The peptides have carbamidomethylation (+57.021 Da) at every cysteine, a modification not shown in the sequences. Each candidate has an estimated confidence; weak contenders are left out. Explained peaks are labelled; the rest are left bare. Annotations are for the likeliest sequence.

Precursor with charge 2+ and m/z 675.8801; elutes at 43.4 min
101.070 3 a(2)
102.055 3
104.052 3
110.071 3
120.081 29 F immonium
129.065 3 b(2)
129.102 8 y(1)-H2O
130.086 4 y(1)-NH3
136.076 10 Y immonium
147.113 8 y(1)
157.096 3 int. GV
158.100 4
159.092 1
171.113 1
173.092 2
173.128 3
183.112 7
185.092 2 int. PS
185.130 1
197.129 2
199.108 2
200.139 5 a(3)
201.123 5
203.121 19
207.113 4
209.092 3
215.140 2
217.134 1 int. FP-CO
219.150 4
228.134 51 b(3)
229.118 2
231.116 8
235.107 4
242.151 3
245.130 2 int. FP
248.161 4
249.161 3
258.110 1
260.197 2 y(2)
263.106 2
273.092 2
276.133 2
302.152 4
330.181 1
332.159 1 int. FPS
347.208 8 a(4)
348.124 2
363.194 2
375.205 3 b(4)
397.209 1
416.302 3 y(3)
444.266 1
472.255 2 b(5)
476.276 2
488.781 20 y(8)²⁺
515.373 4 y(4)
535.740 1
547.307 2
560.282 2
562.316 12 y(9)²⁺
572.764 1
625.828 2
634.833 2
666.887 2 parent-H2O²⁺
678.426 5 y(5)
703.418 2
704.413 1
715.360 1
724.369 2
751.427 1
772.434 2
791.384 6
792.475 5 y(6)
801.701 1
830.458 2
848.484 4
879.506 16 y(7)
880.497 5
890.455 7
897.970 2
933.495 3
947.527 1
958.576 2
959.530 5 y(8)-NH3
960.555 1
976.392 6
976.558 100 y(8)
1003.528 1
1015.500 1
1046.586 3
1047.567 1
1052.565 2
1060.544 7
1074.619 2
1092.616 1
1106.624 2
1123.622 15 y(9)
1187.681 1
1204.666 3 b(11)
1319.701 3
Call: AGVFPSNYVRLK
ID confidence: 99%
PTMs: none
Chemical formula: C63H99N17O16
Calculated mass: 1349.7456 Da
Mass error: +0.1 ppm
Matched intensity: 63%
Cleavages seen: 10 of 11
From protein: Intersectin-1 (ITSN1, Q15811)
Location: 1047-1058
Taxon: Homo sapiens
Observed mass: 1349.746 Da

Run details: Biological source: Homo sapiens. The proteins underwent trypsin digestion. Fragmentation | HCD.